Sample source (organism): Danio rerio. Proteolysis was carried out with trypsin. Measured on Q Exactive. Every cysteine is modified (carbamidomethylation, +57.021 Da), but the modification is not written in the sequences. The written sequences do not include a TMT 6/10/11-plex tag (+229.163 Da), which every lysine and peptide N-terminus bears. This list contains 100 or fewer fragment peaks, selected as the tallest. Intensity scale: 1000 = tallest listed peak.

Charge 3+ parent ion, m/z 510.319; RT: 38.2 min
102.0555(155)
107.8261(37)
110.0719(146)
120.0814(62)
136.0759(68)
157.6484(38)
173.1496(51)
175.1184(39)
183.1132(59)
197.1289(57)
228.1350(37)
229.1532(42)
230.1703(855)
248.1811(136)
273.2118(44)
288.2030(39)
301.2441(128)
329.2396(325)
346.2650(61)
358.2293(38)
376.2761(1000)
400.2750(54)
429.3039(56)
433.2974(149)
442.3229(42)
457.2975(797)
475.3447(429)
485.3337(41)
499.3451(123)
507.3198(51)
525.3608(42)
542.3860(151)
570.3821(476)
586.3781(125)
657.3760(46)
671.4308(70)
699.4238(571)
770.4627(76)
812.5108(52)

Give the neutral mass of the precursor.
By the relation M = (m/z − 1.00728) × 3, M is 1527.935 Da.

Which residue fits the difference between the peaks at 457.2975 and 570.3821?
Measured gap 113.0846 versus residue mass 113.0841: a match to leucine or isoleucine (L/I).

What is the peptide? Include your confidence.
VQLELNQVK
Reliability: high, 99%

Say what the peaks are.
mz,ion
102.0555,E immonium
228.1350,internal LN
230.1703,tag ion
301.2441,a1
329.2396,b1
376.2761,y1
429.3039,a2
457.2975,b2
475.3447,y2
542.3860,a3
570.3821,b3
586.3781,y3-NH3
671.4308,a4
699.4238,b4
812.5108,b5